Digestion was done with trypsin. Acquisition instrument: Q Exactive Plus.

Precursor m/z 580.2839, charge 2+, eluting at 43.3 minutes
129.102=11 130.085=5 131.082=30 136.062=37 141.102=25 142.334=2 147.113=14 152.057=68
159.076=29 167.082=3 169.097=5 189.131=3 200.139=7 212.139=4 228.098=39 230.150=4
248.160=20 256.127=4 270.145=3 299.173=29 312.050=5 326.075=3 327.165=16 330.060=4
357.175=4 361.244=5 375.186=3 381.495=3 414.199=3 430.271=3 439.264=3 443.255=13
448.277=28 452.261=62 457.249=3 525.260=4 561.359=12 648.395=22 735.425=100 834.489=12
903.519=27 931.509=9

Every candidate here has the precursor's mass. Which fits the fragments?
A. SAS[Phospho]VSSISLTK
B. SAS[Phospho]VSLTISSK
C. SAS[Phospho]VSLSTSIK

Best fit: A
Matched fragment ions of the b and y series: 10 for A, 6 for B and 7 for C.

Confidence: near certain
What each peak is: y1 (147.113), y2 (248.160), y3 (361.244), y4 (448.277), y5 (561.359), y6 (648.395), y7 (735.425), y8 (834.489), b2 (159.076), b3 (326.075), y1-H2O (129.102), y1-NH3 (130.085), y2-H2O (230.150), y4-H2O (430.271), y9-H3PO4 (903.519), y9-H3PO4^2+ (452.261), b3-H3PO4 (228.098), b4-H3PO4 (327.165), b5-H3PO4 (414.199), a2 (131.082), int. SSIS (375.186)